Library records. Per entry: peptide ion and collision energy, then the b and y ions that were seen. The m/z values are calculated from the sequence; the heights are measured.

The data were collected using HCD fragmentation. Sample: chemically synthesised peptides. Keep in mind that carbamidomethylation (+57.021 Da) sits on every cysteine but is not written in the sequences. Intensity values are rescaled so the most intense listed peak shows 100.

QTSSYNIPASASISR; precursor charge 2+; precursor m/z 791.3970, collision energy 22
(230.114 5%) [b2+]
(262.151 3%) [y2+]
(317.146 1%) [b3+]
(404.178 2%) [b4+]
(462.267 3%) [y4+]
(533.304 2%) [y5+]
(567.241 2%) [b5+]
(620.336 2%) [y6+]
(681.284 3%) [b6+]
(691.373 2%) [y7+]
(788.426 100%) [y8+]
(794.368 15%) [b7+]
(901.510 8%) [y9+]
(1015.553 13%) [y10+]
(1178.616 4%) [y11+]
(1265.648 3%) [y12+]
(1352.680 6%) [y13+]

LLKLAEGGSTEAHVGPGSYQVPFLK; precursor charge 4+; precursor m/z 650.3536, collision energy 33
(147.113 12%) [y1+]
(227.175 7%) [b2+]
(252.663 9%) [y4++]
(260.197 24%) [y2+]
(302.197 2%) [y5++]
(355.270 7%) [b3+]
(366.226 1%) [y6++]
(407.265 10%) [y3+]
(447.758 2%) [y7++]
(468.354 16%) [b4+]
(504.318 100%) [y4+]
(539.392 9%) [b5+]
(568.311 3%) [y10++]
(603.386 33%) [y5+]
(606.312 1%) [y17+++]
(625.320 2%) [y18+++]
(654.351 5%) [b13++]
(668.434 8%) [b6+]
(703.886 4%) [b14++]
(714.885 3%) [y13++]
(725.456 2%) [b7+]
(731.445 17%) [y6+]
(750.404 2%) [y14++]
(782.477 3%) [b8+]
(791.413 3%) [y23+++]
(809.433 6%) [b17++]
(814.925 2%) [y15++]
(852.949 10%) [b18++]
(865.449 2%) [y16++]
(869.509 2%) [b9+]
(894.508 4%) [y7+]
(934.481 3%) [b19++]
(965.987 1%) [y19++]
(981.540 2%) [y8+]
(998.510 3%) [b20++]
(1030.508 1%) [y20++]
(1038.562 1%) [y9+]
(1135.615 3%) [y10+]
(1170.636 1%) [b12+]
(1192.636 7%) [y11+]
(1291.704 2%) [y12+]
(1307.695 2%) [b13+]
(1406.764 2%) [b14+]

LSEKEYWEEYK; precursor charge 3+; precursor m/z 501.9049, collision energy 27
(147.113 5%) [y1+]
(201.123 6%) [b2+]
(310.176 14%) [y2+]
(377.674 1%) [y5++]
(439.219 5%) [y3+]
(468.727 1%) [b7++]
(568.261 14%) [y4+]
(587.304 2%) [b5+]
(587.774 16%) [y8++]
(652.296 13%) [y9++]
(695.812 100%) [y10++]
(750.367 5%) [b6+]
(754.341 10%) [y5+]
(917.404 9%) [y6+]
(936.446 2%) [b7+]
(1046.447 11%) [y7+]
(1174.542 3%) [y8+]

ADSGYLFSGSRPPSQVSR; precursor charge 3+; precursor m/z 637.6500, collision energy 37
(175.119 18%) [y1+]
(187.071 16%) [b2+]
(262.151 1%) [y2+]
(274.103 2%) [b3+]
(331.125 3%) [b4+]
(385.711 10%) [y7++]
(494.188 4%) [b5+]
(507.278 3%) [y9++]
(535.789 15%) [y10++]
(579.305 50%) [y11++]
(652.839 100%) [y12++]
(673.363 4%) [y6+]
(709.381 76%) [y13++]
(770.416 43%) [y7+]
(790.913 20%) [y14++]
(819.423 23%) [y15++]
(862.939 31%) [y16++]
(920.453 6%) [y17++]

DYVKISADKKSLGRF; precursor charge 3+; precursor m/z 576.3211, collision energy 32
(166.086 5%) [y1+]
(279.098 61%) [b2+]
(354.214 22%) [y6++]
(378.166 15%) [b3+]
(379.209 7%) [y3+]
(418.261 83%) [y7++]
(475.775 5%) [y8++]
(492.293 15%) [y4+]
(506.261 5%) [b4+]
(511.293 5%) [y9++]
(554.809 39%) [y10++]
(574.819 15%) [b10++]
(579.325 100%) [y5+]
(611.351 63%) [y11++]
(618.335 2%) [b11++]
(619.345 15%) [b5+]
(675.399 83%) [y12++]
(706.377 5%) [b6+]
(707.420 39%) [y6+]
(724.933 44%) [y13++]
(777.414 2%) [b7+]
(835.515 5%) [y7+]
(892.441 20%) [b8+]
(1020.536 5%) [b9+]
(1021.579 5%) [y9+]
(1108.611 7%) [y10+]

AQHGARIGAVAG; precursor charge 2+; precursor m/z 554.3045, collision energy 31
(147.076 12%) [y2+]
(200.103 14%) [b2+]
(246.145 3%) [y3+]
(337.162 20%) [b3+]
(394.183 2%) [b4+]
(396.217 4%) [b8++]
(431.736 29%) [b9++]
(454.757 100%) [y10++]
(465.220 2%) [b5+]
(481.270 51%) [b10++]
(516.789 27%) [b11++]
(518.786 3%) [y11++]
(621.322 3%) [b6+]
(643.389 3%) [y7+]
(714.426 5%) [y8+]
(734.406 2%) [b7+]
(771.447 44%) [y9+]
(791.427 1%) [b8+]
(862.464 12%) [b9+]
(908.506 34%) [y10+]
(961.533 9%) [b10+]

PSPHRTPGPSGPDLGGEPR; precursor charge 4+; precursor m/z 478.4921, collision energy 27
(175.119 4%) [y1+]
(185.092 3%) [b2+]
(258.132 4%) [y5++]
(272.172 32%) [y2+]
(314.674 3%) [y6++]
(401.214 4%) [y3+]
(415.717 3%) [b8++]
(419.204 2%) [b4+]
(420.714 2%) [y8++]
(428.542 8%) [b13+++]
(449.225 2%) [y9++]
(458.236 27%) [y4+]
(464.243 1%) [b9++]
(507.759 5%) [b10++]
(515.257 80%) [y5+]
(536.270 27%) [b11++]
(575.305 2%) [b5+]
(576.292 2%) [y17+++]
(628.341 7%) [y6+]
(642.310 100%) [b13++]
(676.353 3%) [b6+]
(698.852 6%) [b14++]
(727.363 2%) [b15++]
(743.368 5%) [y7+]
(746.879 3%) [y15++]
(755.873 2%) [b16++]
(830.427 1%) [b8+]

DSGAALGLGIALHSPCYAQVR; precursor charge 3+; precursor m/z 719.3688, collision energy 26
(175.119 10%) [y1+]
(203.066 4%) [b2+]
(260.088 4%) [b3+]
(331.125 15%) [b4+]
(402.162 19%) [b5+]
(515.246 11%) [b6+]
(559.264 3%) [y9++]
(572.267 4%) [b7+]
(651.325 5%) [y11++]
(707.867 8%) [y12++]
(736.377 37%) [y13++]
(792.919 17%) [y14++]
(821.430 100%) [y15++]
(877.972 44%) [y16++]
(893.430 14%) [y7+]
(913.491 42%) [y17++]
(949.009 5%) [y18++]
(977.520 14%) [y19++]
(980.462 17%) [y8+]
(1117.521 13%) [y9+]

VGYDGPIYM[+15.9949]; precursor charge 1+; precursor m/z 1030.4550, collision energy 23
(329.117 20%) [y2+]
(435.187 5%) [b4+]
(492.209 3%) [b5+]
(539.253 62%) [y4+]
(589.262 6%) [b6+]
(596.275 100%) [y5+]
(702.346 96%) [b7+]
(711.302 29%) [y6+]
(865.409 89%) [b8+]
(874.365 19%) [y7+]
(931.387 6%) [y8+]

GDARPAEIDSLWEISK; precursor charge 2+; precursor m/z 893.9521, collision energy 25
(147.113 2%) [y1+]
(234.145 9%) [y2+]
(347.229 6%) [y3+]
(400.194 3%) [b4+]
(476.271 3%) [y4+]
(563.280 1%) [b11++]
(656.320 4%) [b12++]
(662.351 3%) [y5+]
(697.326 1%) [b7+]
(720.841 8%) [b13++]
(777.383 2%) [b14++]
(807.928 100%) [y14++]
(810.410 1%) [b8+]
(820.899 1%) [b15++]
(862.467 5%) [y7+]
(925.437 6%) [b9+]
(1012.469 2%) [b10+]
(1125.553 7%) [b11+]
(1311.633 4%) [b12+]
(1387.710 3%) [y12+]
(1440.675 8%) [b13+]
(1553.759 5%) [b14+]
(1640.792 1%) [b15+]

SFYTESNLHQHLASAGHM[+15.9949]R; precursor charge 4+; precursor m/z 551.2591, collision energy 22
(235.108 14%) [b2+]
(398.171 2%) [b3+]
(525.592 5%) [y14+++]
(568.606 7%) [y15+++]
(602.288 31%) [y16+++]
(630.804 1%) [y11++]
(656.643 100%) [y17+++]
(674.304 2%) [y6+]
(705.666 1%) [y18+++]
(744.368 1%) [y13++]
(745.341 1%) [y7+]
(787.884 2%) [y14++]
(852.405 3%) [y15++]

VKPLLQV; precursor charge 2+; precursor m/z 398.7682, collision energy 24
(118.086 40%) [y1+]
(228.171 51%) [b2+]
(246.145 26%) [y2+]
(276.199 7%) [b5++]
(340.229 26%) [b6++]
(359.229 11%) [y3+]
(438.307 8%) [b4+]
(551.392 20%) [b5+]
(569.366 100%) [y5+]
(679.450 38%) [b6+]
(697.461 22%) [y6+]